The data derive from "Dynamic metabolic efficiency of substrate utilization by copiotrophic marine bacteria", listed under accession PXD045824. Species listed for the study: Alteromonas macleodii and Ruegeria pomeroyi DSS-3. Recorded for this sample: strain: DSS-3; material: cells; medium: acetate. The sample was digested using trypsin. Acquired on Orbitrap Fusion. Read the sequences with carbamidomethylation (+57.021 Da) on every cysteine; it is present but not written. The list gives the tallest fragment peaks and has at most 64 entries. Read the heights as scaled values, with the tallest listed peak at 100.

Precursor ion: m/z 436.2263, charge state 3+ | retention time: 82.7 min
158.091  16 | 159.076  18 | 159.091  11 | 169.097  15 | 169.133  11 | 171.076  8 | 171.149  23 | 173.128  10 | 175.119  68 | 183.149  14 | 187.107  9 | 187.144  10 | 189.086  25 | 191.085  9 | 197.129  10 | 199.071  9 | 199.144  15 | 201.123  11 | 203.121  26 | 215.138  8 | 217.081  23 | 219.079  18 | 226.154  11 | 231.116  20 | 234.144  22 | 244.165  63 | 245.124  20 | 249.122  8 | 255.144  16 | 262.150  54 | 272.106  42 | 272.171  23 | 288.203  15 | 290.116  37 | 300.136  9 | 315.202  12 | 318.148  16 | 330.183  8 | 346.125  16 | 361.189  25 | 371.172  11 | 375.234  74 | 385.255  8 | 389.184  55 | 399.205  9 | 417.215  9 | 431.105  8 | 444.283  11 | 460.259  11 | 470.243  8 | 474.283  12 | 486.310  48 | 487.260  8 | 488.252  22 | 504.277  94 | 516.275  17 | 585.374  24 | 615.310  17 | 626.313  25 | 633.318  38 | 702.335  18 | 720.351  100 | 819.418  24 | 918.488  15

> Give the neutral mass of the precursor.
1305.657 Da, the result of (m/z minus 1.00728) times 3.

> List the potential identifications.
ASMVVVSEELSR
P(correct): 99%
Could also be: none close

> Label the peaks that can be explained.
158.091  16 y1-NH3 | 159.076  18 b2 | 159.091  11 ? | 169.097  15 internal VS-H2O | 169.133  11 ? | 171.076  8 ? | 171.149  23 internal VV-CO | 173.128  10 internal LS-CO | 175.119  68 y1 | 183.149  14 ? | 187.107  9 internal VS | 187.144  10 ? | 189.086  25 internal SE-CO | 191.085  9 internal SM-CO | 197.129  10 ? | 199.071  9 internal SE-H2O | 199.144  15 internal VV | 201.123  11 internal LS | 203.121  26 internal MV-CO | 215.138  8 ? | 217.081  23 internal SE | 219.079  18 internal SM | 226.154  11 ? | 231.116  20 internal MV | 234.144  22 ? | 244.165  63 ? | 245.124  20 y2-NH3 | 249.122  8 ? | 255.144  16 ? | 262.150  54 y2 | 272.106  42 b3-H2O | 272.171  23 ? | 288.203  15 ? | 290.116  37 b3 | 300.136  9 internal SMV-H2O | 315.202  12 ? | 318.148  16 internal SMV | 330.183  8 internal MVV | 346.125  16 internal SEE | 361.189  25 a4 | 371.172  11 b4-H2O | 375.234  74 y3 | 385.255  8 ? | 389.184  55 b4 | 399.205  9 ? | 417.215  9 internal SMVV | 431.105  8 ? | 444.283  11 ? | 460.259  11 a5 | 470.243  8 b5-H2O | 474.283  12 ? | 486.310  48 ? | 487.260  8 ? | 488.252  22 b5 | 504.277  94 y4 | 516.275  17 ? | 585.374  24 ? | 615.310  17 y5-H2O | 626.313  25 ? | 633.318  38 y5 | 702.335  18 y6-H2O | 720.351  100 y6 | 819.418  24 y7 | 918.488  15 y8

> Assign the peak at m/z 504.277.
The peak at m/z 504.277 is assigned to y4, which represents the last 4 residues (ELSR), charge 1+.

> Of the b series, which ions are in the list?
b2, b3, b4 and b5.

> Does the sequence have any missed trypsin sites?
The peptide contains none.

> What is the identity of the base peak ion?
You are looking at y6 at m/z 720.351, which corresponds to the last 6 residues (SEELSR), charge 1+.